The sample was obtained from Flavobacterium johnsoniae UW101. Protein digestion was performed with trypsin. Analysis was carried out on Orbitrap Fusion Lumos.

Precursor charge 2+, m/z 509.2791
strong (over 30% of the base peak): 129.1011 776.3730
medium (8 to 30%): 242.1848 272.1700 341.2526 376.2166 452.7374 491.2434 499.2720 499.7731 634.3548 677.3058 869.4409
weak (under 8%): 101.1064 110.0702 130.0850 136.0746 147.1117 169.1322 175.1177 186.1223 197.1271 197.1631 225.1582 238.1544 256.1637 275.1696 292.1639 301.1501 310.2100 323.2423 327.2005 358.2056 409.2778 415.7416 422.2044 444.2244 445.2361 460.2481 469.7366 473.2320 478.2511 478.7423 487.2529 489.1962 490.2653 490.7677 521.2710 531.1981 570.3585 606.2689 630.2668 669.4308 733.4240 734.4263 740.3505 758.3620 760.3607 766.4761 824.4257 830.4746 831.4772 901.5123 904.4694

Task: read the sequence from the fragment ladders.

With a charge of 2+, the precursor at m/z 509.2791 amounts to 1016.544 Da as a neutral molecule.

y-ion ladder, read starting at the C-terminus, from H2O plus a proton (19.018):
y1 147.1117: +128.0939 = K
y? 275.1696: +128.0579 = a gap that may be Q, or A + G (this step gives no order)
y? 376.2166: +101.0470 = T
y? 491.2434: +115.0268 = perhaps D
y? 606.2689: +115.0255 = D
y? 677.3058: +71.0369 = A
y? 776.3730: +99.0672 = V
y? 904.4694: +128.0964 = K
End of the y ladder to MH+: 113.08 = L/I

b ladder (N-terminus first), start = proton (1.007):
b2 242.1848: +241.1775 = a gap that may be K + L/I (this step gives no order)
b3 341.2526: +99.0678 = V

That gives LKVAD[115.0268 Da]T[128.0579 Da]K; these steps do not settle the rest. Read L as L or I.

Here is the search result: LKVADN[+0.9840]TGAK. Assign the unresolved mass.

The gap of 115.0268 is N[+0.9840], calculated 115.027.
The gap of 128.0579 is GA, calculated 128.059.
Total: 1016.550 Da calculated, 1016.544 Da from the precursor.

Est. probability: 99%
Assignments:
y1	147.1117
y3	275.1696
y4	376.2166
y5	491.2434
y6	606.2689
y7	677.3058
y8	776.3730
y9	904.4694
y9(2+)	452.7374
b2	242.1848
b3	341.2526
y1-H2O	129.1011
y1-NH3	130.0850
y4-H2O	358.2056
y5-H2O	473.2320
y8-H2O	758.3620
y9-NH3(2+)	444.2244
b2-NH3	225.1582
b3-H2O	323.2423
immonium K	101.1064